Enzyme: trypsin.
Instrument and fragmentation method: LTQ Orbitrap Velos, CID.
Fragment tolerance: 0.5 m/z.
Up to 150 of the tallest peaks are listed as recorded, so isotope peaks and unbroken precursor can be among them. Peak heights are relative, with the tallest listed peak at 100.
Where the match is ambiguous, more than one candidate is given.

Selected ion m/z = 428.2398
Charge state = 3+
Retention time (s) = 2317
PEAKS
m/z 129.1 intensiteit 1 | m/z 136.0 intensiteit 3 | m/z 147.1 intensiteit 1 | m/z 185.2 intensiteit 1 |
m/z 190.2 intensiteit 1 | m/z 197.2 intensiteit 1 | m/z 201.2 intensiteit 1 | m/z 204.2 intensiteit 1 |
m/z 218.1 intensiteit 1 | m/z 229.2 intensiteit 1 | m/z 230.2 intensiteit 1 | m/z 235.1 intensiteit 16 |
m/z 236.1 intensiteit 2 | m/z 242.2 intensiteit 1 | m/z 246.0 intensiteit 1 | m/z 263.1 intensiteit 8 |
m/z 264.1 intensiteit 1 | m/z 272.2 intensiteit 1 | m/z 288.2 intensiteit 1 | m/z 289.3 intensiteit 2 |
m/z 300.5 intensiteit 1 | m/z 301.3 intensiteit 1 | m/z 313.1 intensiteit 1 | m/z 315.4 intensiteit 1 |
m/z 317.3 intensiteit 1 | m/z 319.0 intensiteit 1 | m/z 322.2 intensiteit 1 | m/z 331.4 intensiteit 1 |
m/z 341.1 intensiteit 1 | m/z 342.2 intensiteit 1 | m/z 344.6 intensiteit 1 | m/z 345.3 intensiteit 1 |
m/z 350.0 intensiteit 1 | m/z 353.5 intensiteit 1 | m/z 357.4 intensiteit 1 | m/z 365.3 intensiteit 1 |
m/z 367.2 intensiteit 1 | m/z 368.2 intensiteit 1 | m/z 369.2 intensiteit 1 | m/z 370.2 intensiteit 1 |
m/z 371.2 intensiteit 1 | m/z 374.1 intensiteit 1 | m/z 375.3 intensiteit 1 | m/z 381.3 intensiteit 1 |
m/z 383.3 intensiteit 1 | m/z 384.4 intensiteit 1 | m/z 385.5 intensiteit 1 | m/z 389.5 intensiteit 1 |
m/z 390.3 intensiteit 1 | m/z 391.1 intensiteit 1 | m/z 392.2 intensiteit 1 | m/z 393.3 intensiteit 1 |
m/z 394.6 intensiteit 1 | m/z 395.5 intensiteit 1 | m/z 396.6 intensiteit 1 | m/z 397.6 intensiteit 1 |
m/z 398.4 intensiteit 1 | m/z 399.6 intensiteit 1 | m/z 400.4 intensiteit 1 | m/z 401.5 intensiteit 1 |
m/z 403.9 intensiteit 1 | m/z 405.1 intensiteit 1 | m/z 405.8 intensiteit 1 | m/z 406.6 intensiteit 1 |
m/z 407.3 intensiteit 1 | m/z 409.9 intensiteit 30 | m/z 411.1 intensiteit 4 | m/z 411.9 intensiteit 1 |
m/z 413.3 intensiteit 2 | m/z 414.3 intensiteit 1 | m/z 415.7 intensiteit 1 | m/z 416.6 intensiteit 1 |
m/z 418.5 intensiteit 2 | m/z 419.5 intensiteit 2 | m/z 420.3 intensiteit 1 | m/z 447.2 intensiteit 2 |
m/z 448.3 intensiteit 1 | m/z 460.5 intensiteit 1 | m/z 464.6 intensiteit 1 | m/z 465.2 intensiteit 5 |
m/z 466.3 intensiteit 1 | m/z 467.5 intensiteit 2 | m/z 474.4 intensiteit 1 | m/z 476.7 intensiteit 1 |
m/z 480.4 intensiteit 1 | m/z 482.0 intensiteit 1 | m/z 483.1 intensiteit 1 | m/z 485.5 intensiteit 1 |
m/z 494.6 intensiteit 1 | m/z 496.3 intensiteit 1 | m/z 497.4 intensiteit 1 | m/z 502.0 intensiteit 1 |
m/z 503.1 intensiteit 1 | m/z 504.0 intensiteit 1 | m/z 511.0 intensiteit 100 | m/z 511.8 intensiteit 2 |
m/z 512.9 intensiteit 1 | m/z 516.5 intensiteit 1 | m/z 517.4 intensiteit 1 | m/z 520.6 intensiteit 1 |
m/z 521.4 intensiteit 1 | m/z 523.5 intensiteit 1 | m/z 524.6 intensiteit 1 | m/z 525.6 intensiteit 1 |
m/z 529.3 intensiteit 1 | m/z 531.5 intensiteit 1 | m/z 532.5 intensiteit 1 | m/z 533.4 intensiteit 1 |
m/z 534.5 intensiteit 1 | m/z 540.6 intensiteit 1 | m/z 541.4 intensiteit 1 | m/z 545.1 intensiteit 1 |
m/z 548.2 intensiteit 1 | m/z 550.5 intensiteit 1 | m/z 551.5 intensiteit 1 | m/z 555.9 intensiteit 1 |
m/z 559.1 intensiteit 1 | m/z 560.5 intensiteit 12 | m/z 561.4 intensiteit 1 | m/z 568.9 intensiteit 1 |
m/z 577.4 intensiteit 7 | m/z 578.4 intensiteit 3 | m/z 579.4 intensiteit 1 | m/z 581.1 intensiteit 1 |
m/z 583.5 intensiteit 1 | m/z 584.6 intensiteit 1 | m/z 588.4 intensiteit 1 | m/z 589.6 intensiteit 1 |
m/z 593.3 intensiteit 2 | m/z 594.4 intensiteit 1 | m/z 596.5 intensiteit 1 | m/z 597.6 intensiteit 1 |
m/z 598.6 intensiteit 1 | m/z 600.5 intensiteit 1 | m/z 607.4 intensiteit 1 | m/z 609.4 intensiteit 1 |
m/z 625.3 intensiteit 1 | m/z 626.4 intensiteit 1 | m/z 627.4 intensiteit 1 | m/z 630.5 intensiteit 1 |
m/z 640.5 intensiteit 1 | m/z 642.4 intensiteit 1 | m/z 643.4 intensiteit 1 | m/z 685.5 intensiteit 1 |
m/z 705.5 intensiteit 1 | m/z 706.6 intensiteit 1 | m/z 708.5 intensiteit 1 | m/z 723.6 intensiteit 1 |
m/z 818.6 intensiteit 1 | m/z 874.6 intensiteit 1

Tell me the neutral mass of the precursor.
Multiplying (m/z − 1.00728) by 3 gives a neutral mass of 1281.698 Da.

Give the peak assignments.
577.4 y(5), 409.9 y(7)^2+, 511.0 y(9)^2+, 263.1 b(2), 465.2 b(4), 235.1 a(2), 466.3 b(4) isotope

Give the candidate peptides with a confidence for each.
YVSDLKPYIGK (confidence 0.99)

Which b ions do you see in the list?
b2 and b4.